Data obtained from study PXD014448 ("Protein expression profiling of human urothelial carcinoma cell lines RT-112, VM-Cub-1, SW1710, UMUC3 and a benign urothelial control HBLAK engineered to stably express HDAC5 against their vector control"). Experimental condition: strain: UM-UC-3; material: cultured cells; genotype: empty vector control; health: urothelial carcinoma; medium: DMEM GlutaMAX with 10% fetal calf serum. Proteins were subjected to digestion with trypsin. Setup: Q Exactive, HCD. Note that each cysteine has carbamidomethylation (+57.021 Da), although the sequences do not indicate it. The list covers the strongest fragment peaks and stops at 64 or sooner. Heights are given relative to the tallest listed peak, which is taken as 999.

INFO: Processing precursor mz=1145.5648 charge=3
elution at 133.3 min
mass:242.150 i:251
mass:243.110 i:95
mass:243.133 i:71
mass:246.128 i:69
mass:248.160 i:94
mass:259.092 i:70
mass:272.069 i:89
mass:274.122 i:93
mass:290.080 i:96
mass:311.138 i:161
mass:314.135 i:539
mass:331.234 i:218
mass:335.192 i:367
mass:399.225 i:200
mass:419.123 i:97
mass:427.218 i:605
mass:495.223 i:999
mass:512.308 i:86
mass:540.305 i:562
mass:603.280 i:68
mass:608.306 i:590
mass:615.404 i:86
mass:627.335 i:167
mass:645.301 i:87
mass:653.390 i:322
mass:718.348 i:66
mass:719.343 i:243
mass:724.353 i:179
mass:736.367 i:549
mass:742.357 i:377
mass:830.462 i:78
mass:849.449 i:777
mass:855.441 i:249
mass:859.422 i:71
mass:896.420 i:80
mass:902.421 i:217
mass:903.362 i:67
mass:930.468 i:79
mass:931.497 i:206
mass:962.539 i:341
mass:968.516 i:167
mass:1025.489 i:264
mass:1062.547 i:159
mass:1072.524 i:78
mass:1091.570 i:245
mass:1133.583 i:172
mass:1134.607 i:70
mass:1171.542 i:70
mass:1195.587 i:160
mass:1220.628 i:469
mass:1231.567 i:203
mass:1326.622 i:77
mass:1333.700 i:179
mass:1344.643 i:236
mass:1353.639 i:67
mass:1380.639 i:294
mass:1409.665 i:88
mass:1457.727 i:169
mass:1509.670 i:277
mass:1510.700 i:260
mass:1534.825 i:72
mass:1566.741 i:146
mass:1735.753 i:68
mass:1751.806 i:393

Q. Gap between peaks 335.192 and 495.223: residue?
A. Taking the difference yields 160.031, in agreement with cysteine (C) with carbamidomethylation, residue mass 160.031.

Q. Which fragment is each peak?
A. 248.160 (y2) | 335.192 (y3) | 495.223 (y4) | 608.306 (y5) | 736.367 (y6) | 849.449 (y7) | 962.539 (y8) | 1091.570 (y9) | 1220.628 (y10) | 1380.639 (y11) | 1509.670 (y12) | 1751.806 (y14) | 540.305 (b5) | 653.390 (b6) | 968.516 (b9) | 1457.727 (b13) | 718.348 (y6-H2O) | 719.343 (y6-NH3) | 1326.622 (y22-NH3(2+)) | 512.308 (a5) | 242.150 (int(LQ)) | 243.110 (int(NQ)) | 243.133 (int(EI)) | 246.128 (int(CL-CO)) | 259.092 (int(EE)) | 272.069 (int(EC-H2O)) | 274.122 (int(CL)) | 290.080 (int(EC)) | 314.135 (int(PTD)) | 419.123 (int(ECE)) | 427.218 (int(IPTD)) | 627.335 (int(PTDIIS))

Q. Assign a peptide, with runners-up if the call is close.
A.
#1 IIPTDIISDLSECLINQECEEILQICSTK, near certain

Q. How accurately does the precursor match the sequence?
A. Theoretical m/z 1145.5628; mass error +1.7 ppm.

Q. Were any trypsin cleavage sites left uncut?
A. Count: 0.